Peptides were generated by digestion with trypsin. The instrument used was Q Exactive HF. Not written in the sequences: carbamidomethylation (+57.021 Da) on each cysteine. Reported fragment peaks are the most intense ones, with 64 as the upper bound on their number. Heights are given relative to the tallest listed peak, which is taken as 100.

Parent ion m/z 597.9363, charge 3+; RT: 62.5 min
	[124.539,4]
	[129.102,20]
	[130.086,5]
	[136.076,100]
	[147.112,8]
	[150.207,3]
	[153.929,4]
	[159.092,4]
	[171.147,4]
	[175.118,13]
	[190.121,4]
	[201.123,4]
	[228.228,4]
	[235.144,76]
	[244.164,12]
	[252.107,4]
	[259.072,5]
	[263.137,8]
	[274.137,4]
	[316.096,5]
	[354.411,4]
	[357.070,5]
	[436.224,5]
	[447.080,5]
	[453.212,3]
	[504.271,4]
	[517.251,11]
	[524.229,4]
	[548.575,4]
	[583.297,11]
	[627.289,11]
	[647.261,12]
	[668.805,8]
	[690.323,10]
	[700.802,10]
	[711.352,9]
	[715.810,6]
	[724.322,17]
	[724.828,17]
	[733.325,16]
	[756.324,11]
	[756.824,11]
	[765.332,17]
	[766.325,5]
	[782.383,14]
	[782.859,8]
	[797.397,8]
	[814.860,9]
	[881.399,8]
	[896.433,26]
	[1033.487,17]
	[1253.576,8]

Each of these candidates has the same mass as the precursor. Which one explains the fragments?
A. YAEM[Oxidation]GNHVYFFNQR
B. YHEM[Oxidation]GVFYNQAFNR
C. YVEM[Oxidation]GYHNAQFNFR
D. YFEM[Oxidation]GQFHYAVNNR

YVEM[Oxidation]GYHNAQFNFR, option C. Matching b and y ions: 3 for A, 3 for B, 14 for C and 2 for D.

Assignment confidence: 99%
Peak annotations: 136.08 (Y immonium), 175.12 (y1+), 235.14 (a2+), 252.11 (internal HN), 263.14 (b2+), 436.22 (y3+), 517.25 (y8++), 583.30 (y4+), 627.29 (y10++), 668.81 (y11-CH4SO++), 700.80 (y11++), 711.35 (y5+), 733.33 (y12-CH4SO++), 756.32 (y12-H2O++), 756.82 (y12-NH3++), 765.33 (y12++), 782.38 (y6+), 782.86 (y13-CH4SO++), 814.86 (y13++), 896.43 (y7+), 1033.49 (y8+), 1253.58 (y10+)